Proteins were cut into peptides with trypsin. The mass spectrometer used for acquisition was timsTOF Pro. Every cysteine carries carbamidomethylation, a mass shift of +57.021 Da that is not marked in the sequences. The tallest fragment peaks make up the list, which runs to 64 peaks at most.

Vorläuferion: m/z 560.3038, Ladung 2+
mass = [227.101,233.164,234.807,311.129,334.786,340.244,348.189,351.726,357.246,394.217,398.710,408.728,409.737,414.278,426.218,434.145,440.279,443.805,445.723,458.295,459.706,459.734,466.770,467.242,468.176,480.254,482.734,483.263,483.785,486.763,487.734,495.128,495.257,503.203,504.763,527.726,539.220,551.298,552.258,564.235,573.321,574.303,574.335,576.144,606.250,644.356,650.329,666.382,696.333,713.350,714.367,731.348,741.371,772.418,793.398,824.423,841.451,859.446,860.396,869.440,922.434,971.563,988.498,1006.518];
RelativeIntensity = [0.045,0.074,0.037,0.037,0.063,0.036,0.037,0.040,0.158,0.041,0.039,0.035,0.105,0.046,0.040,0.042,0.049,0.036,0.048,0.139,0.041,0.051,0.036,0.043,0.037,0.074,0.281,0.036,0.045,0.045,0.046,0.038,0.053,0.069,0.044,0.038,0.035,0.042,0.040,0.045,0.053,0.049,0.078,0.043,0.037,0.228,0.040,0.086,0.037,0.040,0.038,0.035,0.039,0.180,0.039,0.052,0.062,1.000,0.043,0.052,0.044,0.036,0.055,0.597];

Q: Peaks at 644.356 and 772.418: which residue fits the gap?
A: The step is 128.062; glutamine (Q) has residue mass 128.059 and matches it.

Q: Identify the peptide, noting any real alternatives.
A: IFSQADTPLK (near certain)

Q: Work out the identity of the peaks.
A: 357.246 -> y3, 458.295 -> y4, 573.321 -> y5, 644.356 -> y6, 772.418 -> y7, 859.446 -> y8, 1006.518 -> y9, 348.189 -> b3, 440.279 -> y4-H2O, 988.498 -> y9-H2O, 233.164 -> a2, 551.298 -> p-H2O++

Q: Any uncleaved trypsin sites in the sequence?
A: Missed sites: 0.